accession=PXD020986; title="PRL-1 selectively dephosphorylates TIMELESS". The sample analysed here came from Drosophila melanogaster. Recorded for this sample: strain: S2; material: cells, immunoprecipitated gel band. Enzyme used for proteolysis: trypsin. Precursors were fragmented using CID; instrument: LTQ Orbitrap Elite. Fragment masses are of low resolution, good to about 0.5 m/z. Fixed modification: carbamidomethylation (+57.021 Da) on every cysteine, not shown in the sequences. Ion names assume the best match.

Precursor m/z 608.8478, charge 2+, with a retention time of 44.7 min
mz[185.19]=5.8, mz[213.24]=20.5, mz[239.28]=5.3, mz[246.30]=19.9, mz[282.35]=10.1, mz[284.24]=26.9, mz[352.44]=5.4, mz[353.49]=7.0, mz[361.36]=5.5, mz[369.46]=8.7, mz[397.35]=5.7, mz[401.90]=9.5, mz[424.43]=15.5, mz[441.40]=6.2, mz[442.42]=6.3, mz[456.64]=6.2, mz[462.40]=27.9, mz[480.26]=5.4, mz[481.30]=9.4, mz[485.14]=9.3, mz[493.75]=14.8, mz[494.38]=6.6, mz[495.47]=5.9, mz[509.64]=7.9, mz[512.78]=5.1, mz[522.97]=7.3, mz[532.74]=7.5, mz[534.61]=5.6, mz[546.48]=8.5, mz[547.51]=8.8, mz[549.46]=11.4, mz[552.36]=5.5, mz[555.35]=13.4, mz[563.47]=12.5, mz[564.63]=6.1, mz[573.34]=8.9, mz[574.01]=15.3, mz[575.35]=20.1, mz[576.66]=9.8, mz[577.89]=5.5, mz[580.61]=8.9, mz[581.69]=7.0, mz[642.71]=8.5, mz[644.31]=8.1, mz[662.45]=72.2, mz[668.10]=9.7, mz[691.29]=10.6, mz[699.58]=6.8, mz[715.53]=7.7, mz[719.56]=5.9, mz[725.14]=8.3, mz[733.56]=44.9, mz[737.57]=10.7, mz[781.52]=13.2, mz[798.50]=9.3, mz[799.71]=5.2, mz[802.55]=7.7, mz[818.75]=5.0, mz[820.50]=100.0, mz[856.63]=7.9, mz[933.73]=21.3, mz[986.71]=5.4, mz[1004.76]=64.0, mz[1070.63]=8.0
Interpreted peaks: y8+ = 820.50 | y6+ = 662.45 | y10+ = 1004.76 | y7+ = 733.56 | y4+ = 462.40 | b3+ = 284.24 | y9+ = 933.73 | b2+ = 213.24 | y5+ = 575.35 | y2+ = 246.30 | b6+ = 555.35 | b8-H2O+ = 737.57 | a4+ = 369.46 | b7+ = 642.71 | b9+ = 856.63 | y7-H2O+ = 715.53 | y8-H2O+ = 802.55 | a2+ = 185.19 | b4+ = 397.35 | y11++ = 552.36 | y3+ = 361.36 | y10-H2O+ = 986.71
Match: IVALSASLTDAR
Probability correct: 99%
Modifications: none | Mass error: -1.0 ppm | Explained intensity: 59% | Cleavages seen: 10 of 11 | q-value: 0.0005